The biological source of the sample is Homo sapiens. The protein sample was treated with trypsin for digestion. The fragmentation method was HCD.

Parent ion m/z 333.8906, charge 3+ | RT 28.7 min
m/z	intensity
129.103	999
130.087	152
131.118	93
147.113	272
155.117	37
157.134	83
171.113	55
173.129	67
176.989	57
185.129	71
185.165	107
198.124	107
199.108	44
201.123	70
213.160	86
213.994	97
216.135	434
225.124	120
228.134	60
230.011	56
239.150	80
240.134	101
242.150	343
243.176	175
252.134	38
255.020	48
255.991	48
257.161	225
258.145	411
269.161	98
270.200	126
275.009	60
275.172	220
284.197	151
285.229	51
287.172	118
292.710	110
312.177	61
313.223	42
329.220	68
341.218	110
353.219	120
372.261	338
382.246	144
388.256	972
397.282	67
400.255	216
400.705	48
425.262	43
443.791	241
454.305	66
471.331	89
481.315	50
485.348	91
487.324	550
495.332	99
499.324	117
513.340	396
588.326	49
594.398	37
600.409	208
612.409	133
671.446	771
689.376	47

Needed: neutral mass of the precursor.
(m/z − 1.00728) × 3 = 998.650 Da.

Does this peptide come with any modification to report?
No, none to report.

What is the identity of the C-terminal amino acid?
Lysine, K.

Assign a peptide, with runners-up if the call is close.
LSKAIVLQK
Assignment confidence: very high, 99%
Competing matches: none in contention

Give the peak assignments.
147.113 = y1 | 275.172 = y2 | 388.256 = y3 | 487.324 = y4 | 600.409 = y5 | 671.446 = y6 | 443.791 = y8(2+) | 201.123 = b2 | 329.220 = b3 | 400.255 = b4 | 513.340 = b5 | 612.409 = b6 | 129.103 = y1-18 | 130.087 = y1-17 | 257.161 = y2-18 | 258.145 = y2-17 | 382.246 = b4-18 | 495.332 = b5-18 | 594.398 = b6-18 | 173.129 = a2 | 372.261 = a4 | 485.348 = a5 | 157.134 = int(AI-28) | 185.129 = int(AI) | 185.165 = int(IV-28) | 198.124 = int(SK-18) | 213.160 = int(IV) | 216.135 = int(SK) | 242.150 = int(LQ) | 269.161 = int(SKA-18) | 284.197 = int(AIV) | 287.172 = int(SKA) | 313.223 = int(KAI) | 341.218 = int(VLQ) | 397.282 = int(AIVL) | 454.305 = int(IVLQ)

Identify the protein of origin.
Max-like protein X (MLX, Q9UH92), residues 171 to 179.

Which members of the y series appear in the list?
y1, y2, y3, y4, y5, y6 and y8.

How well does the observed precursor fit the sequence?
The calculated m/z comes out at 333.8902, for an error of +1.2 ppm.

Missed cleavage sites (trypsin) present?
Yes: after K3 (1 in all).